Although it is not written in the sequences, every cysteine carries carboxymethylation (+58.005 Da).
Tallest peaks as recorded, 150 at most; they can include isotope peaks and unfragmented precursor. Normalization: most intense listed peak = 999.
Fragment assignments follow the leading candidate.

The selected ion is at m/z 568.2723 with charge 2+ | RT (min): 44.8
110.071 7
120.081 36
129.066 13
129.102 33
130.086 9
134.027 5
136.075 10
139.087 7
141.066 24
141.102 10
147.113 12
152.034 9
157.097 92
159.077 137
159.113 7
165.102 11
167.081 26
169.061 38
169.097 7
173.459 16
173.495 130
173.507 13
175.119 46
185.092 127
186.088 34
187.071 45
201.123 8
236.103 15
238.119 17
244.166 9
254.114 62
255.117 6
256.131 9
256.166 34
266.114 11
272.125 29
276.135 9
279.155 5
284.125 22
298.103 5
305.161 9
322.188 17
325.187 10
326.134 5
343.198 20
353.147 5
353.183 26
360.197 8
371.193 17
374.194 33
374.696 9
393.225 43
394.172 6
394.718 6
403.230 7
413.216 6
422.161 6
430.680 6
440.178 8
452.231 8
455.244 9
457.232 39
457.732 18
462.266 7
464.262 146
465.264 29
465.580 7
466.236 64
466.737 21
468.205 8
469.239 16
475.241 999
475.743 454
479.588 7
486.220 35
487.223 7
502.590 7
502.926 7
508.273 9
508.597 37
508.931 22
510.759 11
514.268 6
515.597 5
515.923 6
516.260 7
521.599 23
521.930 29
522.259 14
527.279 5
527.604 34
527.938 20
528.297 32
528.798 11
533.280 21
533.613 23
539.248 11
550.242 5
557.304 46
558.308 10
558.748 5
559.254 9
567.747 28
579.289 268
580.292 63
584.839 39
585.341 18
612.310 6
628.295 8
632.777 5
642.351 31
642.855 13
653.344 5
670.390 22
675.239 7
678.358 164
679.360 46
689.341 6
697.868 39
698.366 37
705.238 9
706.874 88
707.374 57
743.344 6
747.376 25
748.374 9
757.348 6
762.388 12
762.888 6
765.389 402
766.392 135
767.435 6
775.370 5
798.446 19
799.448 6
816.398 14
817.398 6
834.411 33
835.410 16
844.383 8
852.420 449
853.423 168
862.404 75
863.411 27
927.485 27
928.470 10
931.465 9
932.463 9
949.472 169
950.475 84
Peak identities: 175.119: y1 +R, 322.188: y2 +F, 393.225: y3 +A, 464.262: y4 +A, 579.289: y5 +D, 678.358: y6 +V, 765.389: y7 +S, 852.420: y8 +S, 949.472: y9 +P, 475.241: y9 2+, 510.759: y10 2+ +A, 187.071: b2 +DA, 284.125: b3 +P, 305.161: y2-NH3, 747.376: y7-H2O, 374.194: y7-H2O 2+, 834.411: y8-H2O, 931.465: y9-H2O, 466.236: y9-H2O 2+, 169.061: b2-H2O, 266.114: b3-H2O, 353.147: b4-H2O, 440.178: b5-H2O, 539.248: b6-H2O, 159.077: a2, 256.131: a3, 141.102: int AP-CO, 157.097: int PS-CO, 167.081: int PS-H2O, 169.097: int AP, 185.092: int PS, 254.114: int PSS-H2O, 272.125: int PSS, 371.193: int PSSV, 486.220: int PSSVD, 120.081: imm(F), 255.117: int PSS-H2O 13C, 374.696: y7-H2O 2+ 13C, 465.264: y4 13C, 466.737: y9-H2O 2+ 13C, 475.743: y9 2+ 13C, 487.223: int PSSVD 13C, 580.292: y5 13C, 679.360: y6 13C, 748.374: y7-H2O 13C, 766.392: y7 13C, 835.410: y8-H2O 13C, 853.423: y8 13C, 932.463: y9-H2O 13C, 950.475: y9 13C
Match: DAPSSVDAAFR
Confidence: firm, 99%
Modified residues: none
Precursor error: -0.4 ppm
Explained intensity: 73%
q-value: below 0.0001
From protein: Hemopexin (HPX, A0A8D2AD74)
Location: 94-104
Species: Sus scrofa
Order taken from the database: none

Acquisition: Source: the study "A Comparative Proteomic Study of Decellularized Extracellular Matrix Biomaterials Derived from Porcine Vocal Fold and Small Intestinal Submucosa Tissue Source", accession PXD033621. The sample under study is from Sus scrofa. The study compares the proteomes of decellularized extracellular matrix (dECM) biomaterials from two porcine tissue sources. Native vocal fold tissue, vocal fold dECM, and a commercial small intestinal submucosa dECM were each analysed in six runs. Experimental condition: material: vocal fold; treatment: native (not decellularized). Digested with trypsin. Acquired on Orbitrap Fusion.